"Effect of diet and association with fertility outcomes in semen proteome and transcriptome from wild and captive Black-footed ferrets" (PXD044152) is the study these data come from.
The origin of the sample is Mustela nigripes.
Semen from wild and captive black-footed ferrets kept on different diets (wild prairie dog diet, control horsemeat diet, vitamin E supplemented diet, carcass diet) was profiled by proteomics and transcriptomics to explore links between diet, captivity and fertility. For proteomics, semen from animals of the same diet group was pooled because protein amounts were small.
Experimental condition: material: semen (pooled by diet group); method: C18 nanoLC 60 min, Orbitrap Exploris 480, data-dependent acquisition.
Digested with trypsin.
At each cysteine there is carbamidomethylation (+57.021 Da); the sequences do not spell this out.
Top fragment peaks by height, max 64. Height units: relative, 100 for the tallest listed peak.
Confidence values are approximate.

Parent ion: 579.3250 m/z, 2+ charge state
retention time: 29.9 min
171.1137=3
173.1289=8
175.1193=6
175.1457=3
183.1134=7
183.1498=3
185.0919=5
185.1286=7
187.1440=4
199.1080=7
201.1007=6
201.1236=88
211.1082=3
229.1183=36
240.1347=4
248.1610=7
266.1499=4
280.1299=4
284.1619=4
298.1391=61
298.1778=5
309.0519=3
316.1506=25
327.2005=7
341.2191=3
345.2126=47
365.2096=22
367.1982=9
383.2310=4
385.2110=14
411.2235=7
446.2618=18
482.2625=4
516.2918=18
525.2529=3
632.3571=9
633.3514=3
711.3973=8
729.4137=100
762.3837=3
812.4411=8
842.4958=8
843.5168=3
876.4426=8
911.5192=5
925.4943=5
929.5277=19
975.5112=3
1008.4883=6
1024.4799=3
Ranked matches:
* DLSLPSVTPTK (confidence 99%)
Chemical formula: C51H88N12O18
Calculated mass: 1156.6340 Da
Cleavages seen: 7 of 10
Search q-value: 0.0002
Neutral mass: 1156.635 Da
Order taken from the database: D1-L2, S6-V7, T10-K11
Annotation:
171.1137=3 int(TP-CO)
173.1289=8 none
175.1193=6 none
175.1457=3 none
183.1134=7 none
183.1498=3 none
185.0919=5 int(PS)
185.1286=7 none
187.1440=4 none
199.1080=7 int(TP)
201.1007=6 none
201.1236=88 a2
211.1082=3 b2-H2O
229.1183=36 b2
240.1347=4 none
248.1610=7 y2
266.1499=4 int(PSV-H2O)
280.1299=4 none
284.1619=4 int(PSV)
298.1391=61 b3-H2O
298.1778=5 int(SLP)
309.0519=3 none
316.1506=25 b3
327.2005=7 y3-H2O
341.2191=3 none
345.2126=47 y3
365.2096=22 y7++
367.1982=9 none
383.2310=4 none
385.2110=14 none
411.2235=7 b4-H2O
446.2618=18 y4
482.2625=4 int(PSVTP)
516.2918=18 none
525.2529=3 none
632.3571=9 y6
633.3514=3 none
711.3973=8 y7-H2O
729.4137=100 y7
762.3837=3 none
812.4411=8 none
842.4958=8 y8
843.5168=3 none
876.4426=8 none
911.5192=5 y9-H2O
925.4943=5 none
929.5277=19 y9
975.5112=3 none
1008.4883=6 none
1024.4799=3 none